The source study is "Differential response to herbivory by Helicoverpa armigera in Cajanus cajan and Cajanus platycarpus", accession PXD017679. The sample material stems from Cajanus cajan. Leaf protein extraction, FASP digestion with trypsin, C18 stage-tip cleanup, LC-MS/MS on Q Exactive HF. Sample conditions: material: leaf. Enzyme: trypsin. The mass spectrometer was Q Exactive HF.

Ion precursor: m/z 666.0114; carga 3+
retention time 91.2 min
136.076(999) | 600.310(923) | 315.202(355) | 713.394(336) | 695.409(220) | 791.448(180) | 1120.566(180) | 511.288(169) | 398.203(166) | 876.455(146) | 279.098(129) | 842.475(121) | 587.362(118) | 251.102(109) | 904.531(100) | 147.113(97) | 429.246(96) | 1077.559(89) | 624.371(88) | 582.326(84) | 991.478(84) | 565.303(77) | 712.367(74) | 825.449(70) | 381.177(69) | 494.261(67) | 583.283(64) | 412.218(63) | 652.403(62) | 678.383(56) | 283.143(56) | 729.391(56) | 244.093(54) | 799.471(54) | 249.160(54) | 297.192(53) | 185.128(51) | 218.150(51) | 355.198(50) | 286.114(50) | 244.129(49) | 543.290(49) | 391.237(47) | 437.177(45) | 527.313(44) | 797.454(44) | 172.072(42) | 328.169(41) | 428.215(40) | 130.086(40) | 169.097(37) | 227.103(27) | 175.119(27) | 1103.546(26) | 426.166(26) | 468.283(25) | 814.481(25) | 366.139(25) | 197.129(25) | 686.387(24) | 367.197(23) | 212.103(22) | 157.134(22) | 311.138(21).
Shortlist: {"IPEK(+43.01)LAFYDYIGNNPAK": "low, 50%", "(+43.01)-IPEKLAFYDYIGNNPAK": "low, 40%"}
Protein's organism: Cajanus cajan; Precursor neutral mass: 1995.012 Da
Explained peaks, assuming the first: y(1)-17 at 130.086, Y immonium at 136.076, y(1) at 147.113, internal-LA-28 at 157.134, internal-PA at 169.097, internal-GN at 172.072, internal-LA at 185.128, internal-NP at 212.103, y(2) at 218.150, internal-PE at 227.103, internal-YD-28 at 251.102, internal-YD at 279.098, internal-FY-28 at 283.143, internal-GNN at 286.114, y(3)-18 at 297.192, internal-FY at 311.138, y(3) at 315.202, internal-PEK(+43.01) at 398.203, y(4)-17 at 412.218, internal-FYD at 426.166, y(4) at 429.246, b(4)-17 at 494.261, b(4) at 511.288, y(5) at 543.290, internal-PEK(+43.01)LA at 582.326, y(6)-17 at 583.283, y(6) at 600.310, b(5) at 624.371, b(6)-17 at 678.383, b(6) at 695.409, y(7) at 713.394, internal-PEK(+43.01)LAF at 729.391, a(7) at 814.481, b(7)-17 at 825.449, b(7) at 842.475, y(8) at 876.455, y(9) at 991.478, b(9)-17 at 1103.546, b(9) at 1120.566